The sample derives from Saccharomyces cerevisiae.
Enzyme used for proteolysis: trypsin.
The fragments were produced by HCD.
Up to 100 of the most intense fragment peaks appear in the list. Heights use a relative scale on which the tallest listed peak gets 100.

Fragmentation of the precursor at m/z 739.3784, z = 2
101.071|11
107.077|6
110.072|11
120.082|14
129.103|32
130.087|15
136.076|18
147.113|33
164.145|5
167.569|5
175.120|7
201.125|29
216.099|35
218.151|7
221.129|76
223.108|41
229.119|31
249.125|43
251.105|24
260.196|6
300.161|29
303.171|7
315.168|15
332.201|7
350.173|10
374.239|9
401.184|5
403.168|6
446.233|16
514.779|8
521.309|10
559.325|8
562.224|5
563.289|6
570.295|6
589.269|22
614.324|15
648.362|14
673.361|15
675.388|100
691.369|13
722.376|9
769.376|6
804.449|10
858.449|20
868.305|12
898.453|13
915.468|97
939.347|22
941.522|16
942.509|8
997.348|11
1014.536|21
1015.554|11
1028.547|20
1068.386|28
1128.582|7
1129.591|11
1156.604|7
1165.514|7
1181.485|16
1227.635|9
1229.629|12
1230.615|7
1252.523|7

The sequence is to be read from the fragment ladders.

For the precursor at m/z 739.3784 in charge state 2+, the neutral mass is 1476.742 Da.

The y ions, taken from the C-terminus, build up from water plus a proton (19.018):
y1 147.113: +128.095 = K
y2 218.151: +71.038 = A
y4 446.233: +228.082 = possibly M + P, or N + N (order not shown)
y5 559.325: +113.092 = L/I
y6 673.361: +114.036 = N
y8 858.449: +185.088 = possibly A + N, or G + Q (order not shown)
y9 915.468: +57.019 = G
y10 1014.536: +99.068 = V
y11 1128.582: +114.046 = N
y12 1229.629: +101.047 = T
Last y -> MH+ (whole peptide): 248.12 = possibly F + T (order not shown)

Start at 1.007 (a proton) and follow the b series from the N-terminus:
b2 249.125: +248.118 = possibly F + T (order not shown)
b3 350.173: +101.048 = T
b5 563.289: +213.116 = possibly G + R, or N + V (order not shown)

Reading, N- to C-terminus: [gap 248.118]TNVG[gap 185.088]NL[gap 228.082]AK (unresolved stretches are given as masses). Each L may be isoleucine.

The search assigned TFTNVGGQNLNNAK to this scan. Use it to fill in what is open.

TF weighs 248.116, for the gap of 248.118.
GQ weighs 185.080, for the gap of 185.088.
NN weighs 228.086, for the gap of 228.082.
Calculated mass 1476.732 Da; observed 1476.742 Da.

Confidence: 0.99
What each peak is: y1 at 147.11, y2 at 218.15, y4 at 446.23, y5 at 559.33, y6 at 673.36, y8 at 858.45, y9 at 915.47, y10 at 1014.54, y11 at 1128.58, y12 at 1229.63, b2 at 249.13, b3 at 350.17, b5 at 563.29, y1-18 at 129.10, y1-17 at 130.09, y2-17 at 201.13, y3-17 at 315.17, y9-17 at 898.45, a2 at 221.13, imm. Q at 101.07, imm. F at 120.08